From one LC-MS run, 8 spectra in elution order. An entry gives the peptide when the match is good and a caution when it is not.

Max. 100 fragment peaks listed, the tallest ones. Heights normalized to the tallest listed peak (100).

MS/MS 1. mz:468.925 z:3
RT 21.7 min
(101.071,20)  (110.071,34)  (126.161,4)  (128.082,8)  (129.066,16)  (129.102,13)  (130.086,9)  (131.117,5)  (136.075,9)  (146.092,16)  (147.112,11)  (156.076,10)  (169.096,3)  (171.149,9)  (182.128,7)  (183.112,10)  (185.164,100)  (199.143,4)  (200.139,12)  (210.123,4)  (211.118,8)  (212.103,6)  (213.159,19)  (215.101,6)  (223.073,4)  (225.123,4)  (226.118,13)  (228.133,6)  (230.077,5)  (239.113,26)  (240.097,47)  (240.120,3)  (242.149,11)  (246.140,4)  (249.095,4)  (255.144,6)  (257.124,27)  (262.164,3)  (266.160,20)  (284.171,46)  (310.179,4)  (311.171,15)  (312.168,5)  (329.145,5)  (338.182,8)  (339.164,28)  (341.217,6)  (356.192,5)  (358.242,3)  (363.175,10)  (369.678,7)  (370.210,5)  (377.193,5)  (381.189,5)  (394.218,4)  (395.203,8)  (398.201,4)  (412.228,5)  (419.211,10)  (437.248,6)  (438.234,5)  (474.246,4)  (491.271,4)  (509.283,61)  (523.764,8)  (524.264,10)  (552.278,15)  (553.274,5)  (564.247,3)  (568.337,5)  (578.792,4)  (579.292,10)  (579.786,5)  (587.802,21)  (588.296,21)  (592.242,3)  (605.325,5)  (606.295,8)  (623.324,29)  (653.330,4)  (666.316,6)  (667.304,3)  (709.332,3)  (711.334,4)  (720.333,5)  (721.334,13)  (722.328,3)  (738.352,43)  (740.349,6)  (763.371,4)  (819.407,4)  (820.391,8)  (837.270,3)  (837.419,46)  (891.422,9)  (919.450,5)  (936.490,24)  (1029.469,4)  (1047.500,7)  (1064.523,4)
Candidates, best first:
1) VIQQVVDNPQHK [secure, 99%]
Chemical formula: C61H101N19O19; Backbone bonds with an ion: 10 of 11; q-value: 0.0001; Species: Homo sapiens; Measured neutral mass: 1403.753 Da; Specificity: one end was not made by the enzyme
Ion assignments:
- 101.071: immonium Q
- 110.071: immonium H
- 129.102: y1-H2O
- 130.086: y1-NH3
- 147.112: y1
- 171.149: int(VV-CO)
- 185.164: a2
- 199.143: int(VV)
- 200.139: int(QV-CO)
- 212.103: int(NP)
- 213.159: b2
- 215.101: int(VD)
- 226.118: int(PQ)
- 228.133: int(QV)
- 230.077: int(DN)
- 242.149: int(IQ)
- 255.144: y4++
- 257.124: int(QQ)
- 266.160: y2-H2O
- 284.171: y2
- 312.168: y5++
- 329.145: int(VDN)
- 341.217: b3
- 356.192: int(QQV)
- 363.175: int(PQH)
- 369.678: y6++
- 370.210: int(IQQ)
- 394.218: y3-H2O
- 395.203: y3-NH3
- 412.228: y3
- 419.211: y7++
- 491.271: y4-H2O
- 509.283: y4
- 523.764: y9-H2O++
- 524.264: y9-NH3++
- 568.337: b5
- 587.802: y10-H2O++
- 588.296: y10-NH3++
- 606.295: y5-NH3
- 623.324: y5
- 720.333: y6-H2O
- 738.352: y6
- 819.407: y7-H2O
- 820.391: y7-NH3
- 837.419: y7
- 936.490: y8

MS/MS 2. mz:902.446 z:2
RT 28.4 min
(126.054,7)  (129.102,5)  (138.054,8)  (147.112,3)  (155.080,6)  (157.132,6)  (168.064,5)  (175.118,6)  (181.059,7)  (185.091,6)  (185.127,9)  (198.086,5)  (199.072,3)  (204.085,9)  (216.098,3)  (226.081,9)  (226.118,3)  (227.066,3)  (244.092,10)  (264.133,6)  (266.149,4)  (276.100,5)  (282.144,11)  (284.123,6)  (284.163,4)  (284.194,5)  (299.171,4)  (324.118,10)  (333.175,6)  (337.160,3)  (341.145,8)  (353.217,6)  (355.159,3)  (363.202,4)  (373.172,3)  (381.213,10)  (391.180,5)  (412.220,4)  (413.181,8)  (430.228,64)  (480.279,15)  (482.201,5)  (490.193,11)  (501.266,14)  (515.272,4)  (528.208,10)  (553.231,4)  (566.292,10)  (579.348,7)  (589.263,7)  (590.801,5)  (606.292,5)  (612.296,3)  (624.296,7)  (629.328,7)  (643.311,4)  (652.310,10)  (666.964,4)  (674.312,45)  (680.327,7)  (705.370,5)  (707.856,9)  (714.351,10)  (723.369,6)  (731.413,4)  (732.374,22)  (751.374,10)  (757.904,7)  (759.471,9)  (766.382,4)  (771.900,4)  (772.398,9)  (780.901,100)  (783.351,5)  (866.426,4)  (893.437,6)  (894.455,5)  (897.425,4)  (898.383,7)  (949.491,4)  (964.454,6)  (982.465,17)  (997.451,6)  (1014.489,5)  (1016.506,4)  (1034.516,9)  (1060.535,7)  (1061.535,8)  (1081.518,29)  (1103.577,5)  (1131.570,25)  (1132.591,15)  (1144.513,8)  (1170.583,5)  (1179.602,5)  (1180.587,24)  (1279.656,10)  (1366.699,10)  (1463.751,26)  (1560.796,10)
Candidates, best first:
1) QDPPSVVVTS[Formyl]HQAPGEK [uncertain, 55%]
2) QDPPSVVVT[Formyl]SHQAPGEK [outside chance, 35%]
Species: Homo sapiens; Measured neutral mass: 1802.877 Da
Ion assignments (best match):
- 129.102: y1-H2O
- 147.112: y1
- 155.080: int(PG)
- 185.091: int(PS)
- 216.098: a2
- 226.081: b2-H2O
- 226.118: int(APG)
- 227.066: b2-NH3
- 244.092: b2
- 264.133: int(PPS-H2O)
- 282.144: int(PPS)
- 284.123: int(PGE)
- 324.118: b3-NH3
- 333.175: y3
- 337.160: int(HQA)
- 341.145: b3
- 355.159: int(APGE)
- 381.213: int(PPSV)
- 412.220: y4-H2O
- 430.228: y4
- 480.279: int(PPSVV)
- 482.201: int(TS[Formyl]HQ)
- 501.266: y5
- 579.348: int(PPSVVV)
- 590.801: y11++
- 606.292: b6-H2O
- 612.296: y6-NH3
- 624.296: b6
- 629.328: y6
- 643.311: b12-H2O++
- 652.310: b12++
- 723.369: b7
- 732.374: y14++
- 766.382: y7
- 771.900: y15-H2O++
- 772.398: y15-NH3++
- 780.901: y15++
- 893.437: p-H2O++
- 964.454: y9-H2O
- 982.465: y9
- 1081.518: y10
- 1180.587: y11
- 1279.656: y12
- 1366.699: y13
- 1463.751: y14
- 1560.796: y15

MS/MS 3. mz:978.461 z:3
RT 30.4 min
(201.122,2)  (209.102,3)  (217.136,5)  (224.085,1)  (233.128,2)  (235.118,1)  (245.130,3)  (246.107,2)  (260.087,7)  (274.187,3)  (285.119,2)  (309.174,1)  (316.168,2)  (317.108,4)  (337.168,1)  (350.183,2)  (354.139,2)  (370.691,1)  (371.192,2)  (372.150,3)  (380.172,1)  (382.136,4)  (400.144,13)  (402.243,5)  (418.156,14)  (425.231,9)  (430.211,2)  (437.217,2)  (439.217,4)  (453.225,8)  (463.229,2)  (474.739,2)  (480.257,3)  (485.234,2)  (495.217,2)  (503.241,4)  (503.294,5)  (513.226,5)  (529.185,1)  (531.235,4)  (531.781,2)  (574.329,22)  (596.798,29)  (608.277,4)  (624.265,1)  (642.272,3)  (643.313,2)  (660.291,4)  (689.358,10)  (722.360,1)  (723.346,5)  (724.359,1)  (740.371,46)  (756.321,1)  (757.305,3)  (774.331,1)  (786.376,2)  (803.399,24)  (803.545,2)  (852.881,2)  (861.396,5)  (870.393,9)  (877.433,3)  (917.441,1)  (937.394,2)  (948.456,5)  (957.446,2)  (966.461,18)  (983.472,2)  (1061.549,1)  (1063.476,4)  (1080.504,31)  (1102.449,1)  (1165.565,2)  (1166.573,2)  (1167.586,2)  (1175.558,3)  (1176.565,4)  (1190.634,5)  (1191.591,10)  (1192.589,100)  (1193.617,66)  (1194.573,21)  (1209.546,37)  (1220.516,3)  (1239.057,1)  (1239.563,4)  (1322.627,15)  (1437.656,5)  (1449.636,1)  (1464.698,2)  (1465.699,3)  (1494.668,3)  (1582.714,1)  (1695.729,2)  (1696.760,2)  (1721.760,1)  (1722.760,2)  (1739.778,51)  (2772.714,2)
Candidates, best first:
1) AHYGGDIFITSVDAATTFEELC[Carbamidomethyl]EEVR as its M+3 isotope [outside chance, 30%]
2) other [favoured, 70%]
Measured neutral mass: 2932.361 Da (M+3 peak)
Ion assignments:
- 209.102: b2
- 274.187: y2
- 724.359: b14++
- 861.396: b8
- 1063.476: y8
- 1165.565: y20++

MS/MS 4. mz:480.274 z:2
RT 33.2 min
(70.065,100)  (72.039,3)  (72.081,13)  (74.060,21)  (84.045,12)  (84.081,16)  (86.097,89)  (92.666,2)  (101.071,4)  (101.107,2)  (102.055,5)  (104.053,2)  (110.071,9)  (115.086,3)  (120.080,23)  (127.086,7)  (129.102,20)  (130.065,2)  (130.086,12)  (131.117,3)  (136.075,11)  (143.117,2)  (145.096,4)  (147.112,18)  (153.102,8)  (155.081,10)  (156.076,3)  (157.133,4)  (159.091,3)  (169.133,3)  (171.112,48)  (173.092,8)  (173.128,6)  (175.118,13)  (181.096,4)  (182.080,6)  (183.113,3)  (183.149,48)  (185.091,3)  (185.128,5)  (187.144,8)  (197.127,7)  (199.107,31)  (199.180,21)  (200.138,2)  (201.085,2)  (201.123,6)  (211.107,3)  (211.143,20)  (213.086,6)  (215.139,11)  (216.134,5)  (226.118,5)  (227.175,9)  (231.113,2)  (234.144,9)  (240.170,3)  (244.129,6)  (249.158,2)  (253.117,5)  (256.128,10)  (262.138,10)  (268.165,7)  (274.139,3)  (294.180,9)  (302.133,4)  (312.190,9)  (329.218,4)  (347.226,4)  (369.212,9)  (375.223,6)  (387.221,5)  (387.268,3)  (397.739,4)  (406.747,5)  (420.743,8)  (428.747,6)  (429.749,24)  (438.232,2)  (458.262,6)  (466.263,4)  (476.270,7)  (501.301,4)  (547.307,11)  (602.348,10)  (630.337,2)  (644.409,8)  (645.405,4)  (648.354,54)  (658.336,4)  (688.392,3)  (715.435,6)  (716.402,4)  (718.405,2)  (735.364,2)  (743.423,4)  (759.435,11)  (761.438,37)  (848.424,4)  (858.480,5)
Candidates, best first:
1) TPLTATLS[Formyl]K [uncertain, 45%]
2) TPLTAT[Formyl]LSK [uncertain, 40%]
Species: Homo sapiens; Measured neutral mass: 958.533 Da
Ion assignments (best match):
- 70.065: immonium P
- 74.060: a1
- 84.081: immonium K-NH3
- 86.097: immonium L/I
- 101.107: immonium K
- 129.102: y1-H2O
- 130.086: y1-NH3
- 145.096: int(TA-CO)
- 147.112: y1
- 155.081: int(TA-H2O)
- 171.112: a2
- 173.092: int(TA)
- 181.096: b2-H2O
- 183.149: int(PL-CO)
- 187.144: int(LT-CO)
- 197.127: int(LT-H2O)
- 199.107: b2
- 211.143: int(PL)
- 215.139: int(LT)
- 244.129: y2-H2O
- 256.128: int(TAT-H2O)
- 262.138: y2
- 274.139: int(TAT)
- 294.180: b3-H2O
- 312.190: b3
- 375.223: y3
- 387.221: int(LTAT)
- 420.743: y8-H2O++
- 429.749: y8++
- 458.262: y4-H2O
- 466.263: b5-H2O
- 476.270: y4
- 547.307: y5
- 630.337: y6-H2O
- 648.354: y6
- 743.423: y7-H2O
- 761.438: y7

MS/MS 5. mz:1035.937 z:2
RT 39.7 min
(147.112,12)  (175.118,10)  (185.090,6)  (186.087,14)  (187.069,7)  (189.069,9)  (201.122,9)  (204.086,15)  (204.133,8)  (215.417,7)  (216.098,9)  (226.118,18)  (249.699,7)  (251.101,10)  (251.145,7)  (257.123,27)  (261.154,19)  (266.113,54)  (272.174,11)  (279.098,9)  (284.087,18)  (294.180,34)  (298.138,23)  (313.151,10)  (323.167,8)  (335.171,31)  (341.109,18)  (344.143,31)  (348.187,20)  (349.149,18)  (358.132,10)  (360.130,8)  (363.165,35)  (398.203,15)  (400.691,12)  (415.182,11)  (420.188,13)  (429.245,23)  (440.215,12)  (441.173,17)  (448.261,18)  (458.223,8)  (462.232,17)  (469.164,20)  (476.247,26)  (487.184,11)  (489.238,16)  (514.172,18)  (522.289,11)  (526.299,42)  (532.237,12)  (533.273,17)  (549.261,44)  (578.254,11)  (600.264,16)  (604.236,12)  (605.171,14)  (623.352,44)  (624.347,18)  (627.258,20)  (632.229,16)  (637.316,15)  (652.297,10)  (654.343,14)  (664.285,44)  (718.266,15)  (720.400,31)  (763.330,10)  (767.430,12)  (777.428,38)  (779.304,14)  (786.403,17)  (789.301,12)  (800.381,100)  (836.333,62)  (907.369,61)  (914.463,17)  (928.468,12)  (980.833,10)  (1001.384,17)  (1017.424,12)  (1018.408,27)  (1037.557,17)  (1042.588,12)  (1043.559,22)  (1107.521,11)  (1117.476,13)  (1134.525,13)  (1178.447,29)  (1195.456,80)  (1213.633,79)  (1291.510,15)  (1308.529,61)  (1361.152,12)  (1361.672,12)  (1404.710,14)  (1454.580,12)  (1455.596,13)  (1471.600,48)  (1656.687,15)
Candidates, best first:
1) LS[Formyl]DAGQYLC[Carbamidomethyl]QAGDDSNSNK [uncertain, 60%]
2) [Formyl]-LSDAGQYLC[Carbamidomethyl]QAGDDSNSNK [outside chance, 15%]
3) other [outside chance, 25%]
Measured neutral mass: 2069.859 Da
Ion assignments (best match):
- 147.112: y1
- 201.122: a2
- 257.123: int(AGQ)
- 261.154: y2
- 344.143: b3
- 348.187: y3
- 349.149: int(GQY)
- 360.130: int(C[Carbamidomethyl]QA)
- 415.182: b4
- 420.188: int(AGQY)
- 462.232: y4
- 532.237: y5-NH3
- 549.261: y5
- 600.264: b6
- 664.285: y6
- 763.330: b7
- 779.304: y7
- 836.333: y8
- 907.369: y9
- 1017.424: y10-H2O
- 1018.408: y10-NH3
- 1178.447: y11-NH3
- 1195.456: y11
- 1291.510: y12-NH3
- 1308.529: y12
- 1454.580: y13-NH3
- 1471.600: y13
- 1656.687: y15

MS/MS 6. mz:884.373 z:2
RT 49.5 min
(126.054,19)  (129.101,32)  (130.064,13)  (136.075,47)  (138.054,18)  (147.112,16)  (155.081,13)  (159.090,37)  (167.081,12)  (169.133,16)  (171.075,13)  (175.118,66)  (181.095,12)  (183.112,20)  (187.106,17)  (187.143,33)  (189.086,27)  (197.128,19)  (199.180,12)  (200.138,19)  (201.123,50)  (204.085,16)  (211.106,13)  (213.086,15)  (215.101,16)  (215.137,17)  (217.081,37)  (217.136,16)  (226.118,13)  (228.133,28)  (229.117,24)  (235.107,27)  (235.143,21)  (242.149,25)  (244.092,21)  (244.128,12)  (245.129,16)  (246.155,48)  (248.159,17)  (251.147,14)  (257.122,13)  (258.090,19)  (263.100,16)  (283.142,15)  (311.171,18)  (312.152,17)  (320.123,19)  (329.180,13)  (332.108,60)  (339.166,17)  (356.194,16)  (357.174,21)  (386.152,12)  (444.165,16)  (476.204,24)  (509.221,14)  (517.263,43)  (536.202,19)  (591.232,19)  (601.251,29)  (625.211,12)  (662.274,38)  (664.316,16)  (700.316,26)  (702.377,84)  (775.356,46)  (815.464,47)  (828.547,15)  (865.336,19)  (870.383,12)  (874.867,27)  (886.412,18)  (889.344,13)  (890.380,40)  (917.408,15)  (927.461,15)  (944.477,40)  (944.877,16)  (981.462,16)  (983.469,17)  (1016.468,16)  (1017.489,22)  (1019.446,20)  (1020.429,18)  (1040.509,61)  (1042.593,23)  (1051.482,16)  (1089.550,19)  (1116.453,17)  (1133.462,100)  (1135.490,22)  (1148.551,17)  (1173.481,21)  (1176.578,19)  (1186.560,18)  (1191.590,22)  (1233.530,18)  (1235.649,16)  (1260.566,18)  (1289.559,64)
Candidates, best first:
1) SEDFGVNEDLADS[Formyl]DAR [probable, 90%]
Chemical formula: C71H106N20O33; Backbone bonds with an ion: 12 of 15; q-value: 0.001; Species: Homo sapiens; Measured neutral mass: 1766.731 Da
Ion assignments:
- 175.118: y1
- 189.086: a2
- 217.081: b2
- 246.155: y2
- 320.123: int(DFG)
- 332.108: b3
- 476.204: y4
- 536.202: b5
- 591.232: y5
- 662.274: y6
- 775.356: y7
- 890.380: y8
- 1116.453: y10-NH3
- 1133.462: y10
- 1289.559: y12

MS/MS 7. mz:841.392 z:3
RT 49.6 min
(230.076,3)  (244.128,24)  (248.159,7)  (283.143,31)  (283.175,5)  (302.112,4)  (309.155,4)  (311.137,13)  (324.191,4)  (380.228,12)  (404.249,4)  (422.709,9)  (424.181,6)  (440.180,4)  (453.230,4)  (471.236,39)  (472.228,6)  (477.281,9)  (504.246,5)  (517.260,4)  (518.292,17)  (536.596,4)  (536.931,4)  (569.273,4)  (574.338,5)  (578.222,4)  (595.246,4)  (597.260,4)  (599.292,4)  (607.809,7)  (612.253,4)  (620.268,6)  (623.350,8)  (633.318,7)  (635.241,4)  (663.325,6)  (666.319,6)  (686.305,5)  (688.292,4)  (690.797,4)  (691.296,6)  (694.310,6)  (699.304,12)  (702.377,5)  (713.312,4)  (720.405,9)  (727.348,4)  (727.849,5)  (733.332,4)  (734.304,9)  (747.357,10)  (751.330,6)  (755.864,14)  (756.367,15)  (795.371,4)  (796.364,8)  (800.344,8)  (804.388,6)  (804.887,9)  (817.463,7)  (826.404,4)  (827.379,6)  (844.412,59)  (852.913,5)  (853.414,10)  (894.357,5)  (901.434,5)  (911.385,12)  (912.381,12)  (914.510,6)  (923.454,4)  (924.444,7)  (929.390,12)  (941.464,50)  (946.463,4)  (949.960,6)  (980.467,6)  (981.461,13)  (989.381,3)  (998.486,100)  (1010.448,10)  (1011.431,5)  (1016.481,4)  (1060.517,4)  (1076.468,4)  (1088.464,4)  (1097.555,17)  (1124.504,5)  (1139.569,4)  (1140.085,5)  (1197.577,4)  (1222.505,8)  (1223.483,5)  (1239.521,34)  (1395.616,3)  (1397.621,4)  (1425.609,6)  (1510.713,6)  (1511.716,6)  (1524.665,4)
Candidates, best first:
1) YFENGK[Carbamidomethyl]DVNDWVGPPNDNGVTK [favoured, 70%]
2) other [outside chance, 30%]
Measured neutral mass: 2521.154 Da
Ion assignments:
- 230.076: int(ND)
- 248.159: y2
- 283.143: a2
- 302.112: int(DW)
- 309.155: int(PPN)
- 311.137: b2
- 404.249: y4
- 422.709: y8++
- 424.181: int(PPND)
- 440.180: b3
- 471.236: y9++
- 518.292: y5
- 595.246: int(PPNDNG)
- 597.260: int(PNDNGV)
- 620.268: b10++
- 633.318: y6
- 747.357: y7
- 796.364: b6
- 826.404: y8-H2O
- 827.379: y8-NH3
- 844.412: y8
- 894.357: b7-NH3
- 911.385: b7
- 912.381: b7 isotope
- 923.454: y9-H2O
- 924.444: y9-NH3
- 941.464: y9
- 980.467: y10-H2O
- 981.461: y10-NH3
- 998.486: y10
- 1010.448: b8
- 1088.464: b19++
- 1097.555: y11
- 1124.504: b9
- 1222.505: b10-NH3
- 1239.521: b10
- 1425.609: b11
- 1524.665: b12

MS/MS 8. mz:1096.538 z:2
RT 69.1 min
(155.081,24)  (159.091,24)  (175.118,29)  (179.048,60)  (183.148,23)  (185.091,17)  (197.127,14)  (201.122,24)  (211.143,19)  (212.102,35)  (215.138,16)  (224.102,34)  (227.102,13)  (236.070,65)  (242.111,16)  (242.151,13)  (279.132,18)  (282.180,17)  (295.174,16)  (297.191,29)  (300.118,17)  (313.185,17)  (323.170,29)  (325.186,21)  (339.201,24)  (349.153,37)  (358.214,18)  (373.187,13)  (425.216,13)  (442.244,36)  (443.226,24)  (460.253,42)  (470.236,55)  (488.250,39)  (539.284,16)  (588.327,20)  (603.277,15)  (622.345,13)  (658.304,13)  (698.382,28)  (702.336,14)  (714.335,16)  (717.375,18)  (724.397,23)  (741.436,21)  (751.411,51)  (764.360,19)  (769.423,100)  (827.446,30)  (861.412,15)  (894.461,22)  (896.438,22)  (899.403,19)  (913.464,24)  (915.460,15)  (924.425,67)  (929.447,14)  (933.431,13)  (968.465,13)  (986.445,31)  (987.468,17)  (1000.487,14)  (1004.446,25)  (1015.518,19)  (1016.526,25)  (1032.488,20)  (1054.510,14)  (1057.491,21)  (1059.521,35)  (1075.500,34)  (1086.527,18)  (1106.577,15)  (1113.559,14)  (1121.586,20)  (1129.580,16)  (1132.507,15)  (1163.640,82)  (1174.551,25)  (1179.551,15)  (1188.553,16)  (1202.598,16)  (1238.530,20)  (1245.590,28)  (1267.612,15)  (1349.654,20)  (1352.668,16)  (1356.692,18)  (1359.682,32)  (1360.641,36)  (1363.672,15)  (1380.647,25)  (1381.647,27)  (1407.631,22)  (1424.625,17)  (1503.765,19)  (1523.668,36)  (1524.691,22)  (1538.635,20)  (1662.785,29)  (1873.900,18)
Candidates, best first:
1) GPSVFPLAPC[Carbamidomethyl]SRSTSESTAALG [favoured, 65%]
2) other [outside chance, 35%]
Measured neutral mass: 2191.061 Da
Ion assignments:
- 155.081: b2
- 224.102: b3-H2O
- 242.111: b3
- 242.151: y3-H2O
- 313.185: y4-H2O
- 323.170: b4-H2O
- 460.253: a5
- 470.236: b5-H2O
- 488.250: b5
- 698.382: b7
- 751.411: b8-H2O
- 764.360: b15-NH3++
- 769.423: b8
- 1059.521: y21-NH3++
- 1113.559: b11
- 1356.692: b13

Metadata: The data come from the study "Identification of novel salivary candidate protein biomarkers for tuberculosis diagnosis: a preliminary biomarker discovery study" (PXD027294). Sampled organism(s): Homo sapiens. Saliva from people presenting with symptoms suggestive of tuberculosis was profiled by label-free shotgun proteomics to find candidate diagnostic protein biomarkers. Eleven confirmed TB cases were age-matched with eleven patients with other respiratory diseases, and pooled TB and non-TB samples were also run. Sample conditions: material: saliva. The sample was digested using trypsin. Instrument: Q Exactive (fragmentation by HCD).